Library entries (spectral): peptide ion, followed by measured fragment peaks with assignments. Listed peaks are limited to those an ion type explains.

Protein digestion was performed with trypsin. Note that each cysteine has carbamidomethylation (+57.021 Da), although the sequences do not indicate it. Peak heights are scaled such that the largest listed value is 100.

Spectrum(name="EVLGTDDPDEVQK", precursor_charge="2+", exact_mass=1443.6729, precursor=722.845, peak_mz=[101.071,102.055,129.102,130.086,131.082,143.118,147.112,159.076,171.113,201.123,211.107,213.088,228.133,229.118,254.150,257.160,258.144,272.160,275.172,324.190,332.109,342.130,342.203,374.239,387.190,389.130,441.196,482.258,503.282,543.243,599.779,608.788,715.361,830.387,945.414,1046.461,1085.467,1103.486,1216.565], height=[3,3,50,11,3,3,33,9,10,100,18,3,4,82,5,9,15,5,17,16,4,3,6,20,5,3,10,3,14,19,16,5,97,24,32,19,17,73,28], assignment=["Imm-Q","a_1","y_1-H2O","y_1-NH3","int GT-CO","int LG-CO","y_1","int GT","int LG","a_2","b_2-H2O","int DP","int VQ","b_2","int LGT-H2O","y_2-H2O","y_2-NH3","int LGT","y_2","b_3-H2O","int TDD","int PDE","b_3","y_3","int LGTD","int GTDD","int PDEV","b_5-H2O","y_4","y_10-H2O 2+","y_11-H2O 2+","y_11 2+","y_6","y_7","y_8","y_9","y_10-H2O","y_10","y_11"])
Est. probability: 0.99

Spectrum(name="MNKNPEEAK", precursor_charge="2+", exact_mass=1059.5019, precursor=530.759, peak_mz=[84.081,87.056,101.108,102.055,104.053,129.102,130.087,147.113,200.139,201.123,209.091,218.150,227.103,229.064,243.145,246.091,329.180,347.192,356.146,357.158,374.185,399.702,408.217,427.183,456.723,465.232,471.203,476.231,488.227,555.280,573.288,669.314,670.302,687.329,815.426,826.340,912.443,929.469], height=[26,1,4,2,62,100,12,26,4,2,3,24,2,7,12,11,5,7,5,5,2,1,10,5,4,13,7,2,14,2,44,2,6,29,19,1,1,8], assignment=["Imm-K-NH3","Imm-N","Imm-K","Imm-E","Imm-M","y_1-H2O","y_1-NH3","y_1","y_2-H2O","y_2-NH3","int PE-H2O","y_2","int PE","b_2-NH3","int NK","b_2","y_3-H2O","y_3","int PEE","b_3-NH3","b_3","y_7-NH3 2+","y_7 2+","int PEEA","y_8-NH3 2+","y_8 2+","b_4-NH3","y_4","b_4","y_5-H2O","y_5","y_6-H2O","y_6-NH3","y_6","y_7","b_7-NH3","y_8-NH3","y_8"])
Est. probability: 0.99

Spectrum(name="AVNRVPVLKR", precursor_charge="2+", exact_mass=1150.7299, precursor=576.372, peak_mz=[84.081,86.097,112.087,143.118,158.092,171.112,175.119,242.186,424.230,441.256,482.805,540.328,567.370,567.862,612.417,711.489,736.447,849.530,964.603,977.623], height=[17,13,2,10,3,4,100,1,3,6,3,3,6,58,22,9,8,12,4,43], assignment=["Imm-K-NH3","Imm-L/I","Imm-R-NH3","a_2","y_1-NH3","b_2","y_1","int LK","b_4-NH3","b_4","y_8-NH3 2+","b_5","p-H2O 2+","p-NH3 2+","y_5","y_6","b_7","b_8","y_8-NH3","b_9"])
Est. probability: 0.95

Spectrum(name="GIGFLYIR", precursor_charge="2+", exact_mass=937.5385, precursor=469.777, peak_mz=[86.097,120.081,136.075,143.118,171.113,175.119,177.102,205.097,228.134,271.176,277.155,288.201,318.181,347.207,375.204,434.239,451.266,460.770,481.245,564.349,711.420,768.439], height=[37,22,4,100,20,11,11,7,8,3,2,4,5,3,2,2,15,9,2,21,5,41], assignment=["Imm-L/I","Imm-F","Imm-Y","a_2","b_2","y_1","int GF-CO","int GF","b_3","y_2-NH3","int LY","y_2","int IGF","a_4","b_4","y_3-NH3","y_3","p-H2O 2+","int GFLY","y_4","y_5","y_6"])
Est. probability: 0.99

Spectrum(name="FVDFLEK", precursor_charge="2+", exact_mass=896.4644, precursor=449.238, peak_mz=[72.081,84.045,84.081,86.097,102.056,120.081,129.102,130.086,147.113,215.139,219.149,233.165,235.108,243.134,247.144,258.145,261.161,263.102,276.155,362.172,376.186,389.240,505.228,536.307,651.334,750.403], height=[22,2,6,53,3,100,13,4,11,2,52,2,3,4,7,7,2,10,10,4,5,6,2,7,23,5], assignment=["Imm-V","Imm-E-H2O","Imm-K-NH3","Imm-L/I","Imm-E","Imm-F","y_1-H2O","y_1-NH3","y_1","int LE-CO","a_2","int FL-CO","int DF-CO","int LE","b_2","y_2-H2O","int FL","int DF","y_2","b_3","int DFL","y_3","int DFLE","y_4","y_5","y_6"])
Est. probability: 0.99

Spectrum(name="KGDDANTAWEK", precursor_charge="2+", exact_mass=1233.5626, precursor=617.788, peak_mz=[87.056,101.108,102.056,129.102,130.086,147.113,159.091,169.097,186.124,258.144,276.155,301.151,416.174,459.219,462.235,487.211,533.273,609.276,634.314,702.296,748.359,755.330,756.314,773.338,819.401,931.421,934.424,942.391,959.410,1049.450,1088.468,1106.477], height=[8,7,9,100,22,52,25,4,5,21,14,7,7,6,16,2,7,22,2,4,5,4,5,21,9,2,7,5,13,7,13,28], assignment=["Imm-N","a_1","Imm-E","y_1-H2O","y_1-NH3","y_1","Imm-W","b_2-NH3","b_2","y_2-H2O","y_2","b_3","b_4","a_5","y_3","b_5","y_4","p-NH3 2+","y_5","b_7","y_6","b_8-H2O","b_8-NH3","b_8","y_7","a_9","y_8","b_9-NH3","b_9","y_9","b_10","y_10"])
Est. probability: 0.99